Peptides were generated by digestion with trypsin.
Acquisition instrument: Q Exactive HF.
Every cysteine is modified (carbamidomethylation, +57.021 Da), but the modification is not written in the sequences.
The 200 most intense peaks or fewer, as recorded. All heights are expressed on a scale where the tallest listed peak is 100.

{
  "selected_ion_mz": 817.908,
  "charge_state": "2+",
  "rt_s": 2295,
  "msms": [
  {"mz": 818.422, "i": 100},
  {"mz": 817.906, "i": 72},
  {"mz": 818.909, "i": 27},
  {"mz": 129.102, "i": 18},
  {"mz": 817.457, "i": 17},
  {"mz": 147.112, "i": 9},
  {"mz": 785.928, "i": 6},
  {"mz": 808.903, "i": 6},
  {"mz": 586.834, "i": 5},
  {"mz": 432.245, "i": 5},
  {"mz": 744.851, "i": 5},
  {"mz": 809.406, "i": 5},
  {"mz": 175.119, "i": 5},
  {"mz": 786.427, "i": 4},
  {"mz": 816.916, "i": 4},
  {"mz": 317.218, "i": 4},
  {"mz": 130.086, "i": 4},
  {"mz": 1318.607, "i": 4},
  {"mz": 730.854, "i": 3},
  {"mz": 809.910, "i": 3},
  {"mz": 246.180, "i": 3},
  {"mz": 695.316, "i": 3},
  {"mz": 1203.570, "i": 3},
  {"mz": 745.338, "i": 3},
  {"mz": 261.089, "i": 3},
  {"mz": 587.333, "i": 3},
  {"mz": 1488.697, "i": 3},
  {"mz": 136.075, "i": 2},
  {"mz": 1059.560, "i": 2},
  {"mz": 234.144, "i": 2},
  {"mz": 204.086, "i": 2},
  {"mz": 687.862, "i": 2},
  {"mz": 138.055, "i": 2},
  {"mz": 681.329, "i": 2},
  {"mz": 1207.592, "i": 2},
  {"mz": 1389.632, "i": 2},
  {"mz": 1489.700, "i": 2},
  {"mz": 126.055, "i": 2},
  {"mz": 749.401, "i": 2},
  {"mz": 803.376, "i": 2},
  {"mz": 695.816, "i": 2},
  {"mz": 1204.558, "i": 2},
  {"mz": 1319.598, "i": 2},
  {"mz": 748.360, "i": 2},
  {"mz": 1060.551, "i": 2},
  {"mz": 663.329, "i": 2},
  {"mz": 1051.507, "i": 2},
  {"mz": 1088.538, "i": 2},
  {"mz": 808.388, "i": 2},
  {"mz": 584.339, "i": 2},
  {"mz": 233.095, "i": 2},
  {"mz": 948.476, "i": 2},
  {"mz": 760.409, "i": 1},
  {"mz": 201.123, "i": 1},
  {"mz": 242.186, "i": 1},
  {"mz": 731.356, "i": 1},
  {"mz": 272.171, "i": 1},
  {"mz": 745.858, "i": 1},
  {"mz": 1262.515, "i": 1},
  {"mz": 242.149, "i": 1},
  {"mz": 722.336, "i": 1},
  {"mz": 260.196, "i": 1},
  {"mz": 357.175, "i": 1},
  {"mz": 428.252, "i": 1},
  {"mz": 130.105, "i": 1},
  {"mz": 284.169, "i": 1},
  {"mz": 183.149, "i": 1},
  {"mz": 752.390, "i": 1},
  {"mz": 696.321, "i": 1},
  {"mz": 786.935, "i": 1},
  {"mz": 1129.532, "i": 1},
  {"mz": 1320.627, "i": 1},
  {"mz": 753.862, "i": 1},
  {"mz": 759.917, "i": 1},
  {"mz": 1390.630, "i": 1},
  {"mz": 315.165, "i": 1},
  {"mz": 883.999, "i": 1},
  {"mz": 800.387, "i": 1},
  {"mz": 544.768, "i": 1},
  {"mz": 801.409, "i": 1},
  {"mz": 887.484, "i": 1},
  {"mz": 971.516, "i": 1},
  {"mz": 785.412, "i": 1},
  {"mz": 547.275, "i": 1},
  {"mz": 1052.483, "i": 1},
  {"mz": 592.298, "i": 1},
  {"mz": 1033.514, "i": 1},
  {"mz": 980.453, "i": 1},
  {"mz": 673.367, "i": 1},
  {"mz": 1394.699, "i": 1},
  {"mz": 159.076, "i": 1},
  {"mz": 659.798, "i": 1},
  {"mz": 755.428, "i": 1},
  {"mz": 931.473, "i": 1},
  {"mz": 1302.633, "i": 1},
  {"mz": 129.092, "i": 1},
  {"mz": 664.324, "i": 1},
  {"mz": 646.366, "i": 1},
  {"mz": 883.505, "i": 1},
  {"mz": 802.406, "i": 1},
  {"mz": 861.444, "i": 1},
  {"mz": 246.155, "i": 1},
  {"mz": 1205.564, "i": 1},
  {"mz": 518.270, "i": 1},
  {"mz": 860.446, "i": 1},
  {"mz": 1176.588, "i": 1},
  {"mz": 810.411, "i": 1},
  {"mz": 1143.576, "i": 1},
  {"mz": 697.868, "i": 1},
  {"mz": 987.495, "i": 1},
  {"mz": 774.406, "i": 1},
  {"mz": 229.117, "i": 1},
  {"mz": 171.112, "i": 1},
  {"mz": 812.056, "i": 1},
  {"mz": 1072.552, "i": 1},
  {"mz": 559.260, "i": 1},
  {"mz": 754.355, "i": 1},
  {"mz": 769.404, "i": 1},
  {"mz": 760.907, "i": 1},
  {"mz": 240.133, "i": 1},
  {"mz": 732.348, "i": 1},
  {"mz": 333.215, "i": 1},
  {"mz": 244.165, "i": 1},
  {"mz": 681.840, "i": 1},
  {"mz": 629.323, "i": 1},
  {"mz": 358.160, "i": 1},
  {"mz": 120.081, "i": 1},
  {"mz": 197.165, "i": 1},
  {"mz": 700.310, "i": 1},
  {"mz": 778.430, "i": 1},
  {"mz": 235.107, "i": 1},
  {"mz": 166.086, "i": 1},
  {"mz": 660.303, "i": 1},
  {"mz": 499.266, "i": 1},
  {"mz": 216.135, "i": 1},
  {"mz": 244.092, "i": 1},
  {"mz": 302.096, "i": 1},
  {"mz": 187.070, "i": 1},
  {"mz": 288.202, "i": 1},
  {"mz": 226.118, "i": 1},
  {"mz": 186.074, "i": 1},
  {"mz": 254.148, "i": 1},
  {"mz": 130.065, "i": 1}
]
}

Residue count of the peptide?
14 amino acid residues.

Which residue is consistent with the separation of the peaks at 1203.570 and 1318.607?
The match is aspartate (D): gap 115.037, residue mass 115.027.

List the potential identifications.
MESDIRKEVDDAVK (prob. 0.98)

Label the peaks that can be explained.
129.102: y1-H2O
130.086: y1-NH3
130.105: y1-H2O 13C
147.112: y1
233.095: a2
246.180: y2
261.089: b2
302.096: int(DDA)
317.218: y3
432.245: y4
544.768: b9++
547.275: y5
586.834: y10++
587.333: y10++ 13C
629.323: y6-NH3
659.798: b11++
660.303: b11++ 13C
687.862: y12++
695.316: b12++
695.816: b12++ 13C
696.321: b12++ 13C2
744.851: b13++
752.390: y13++
808.903: precursor-H2O++
809.406: precursor-H2O++ 13C
809.910: precursor-H2O++ 13C2
810.411: precursor-H2O++ 13C3
817.906: precursor++
1059.560: y9
1088.538: b9
1203.570: b10
1318.607: b11
1389.632: b12
1390.630: b12 13C
1488.697: b13
1489.700: b13 13C

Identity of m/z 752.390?
At m/z 752.390: y13++, corresponding to the last 13 residues (ESDIRKEVDDAVK), charge 2+.

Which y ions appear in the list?
y1, y2, y3, y4, y5, y9, y10, y12 and y13.

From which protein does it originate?
Pyruvate dehydrogenase E1 component subunit alpha (A0A7M7TEJ1), residues 403 to 416; number of other genes with the same peptide: 2.

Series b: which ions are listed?
b2, b9, b10, b11, b12 and b13.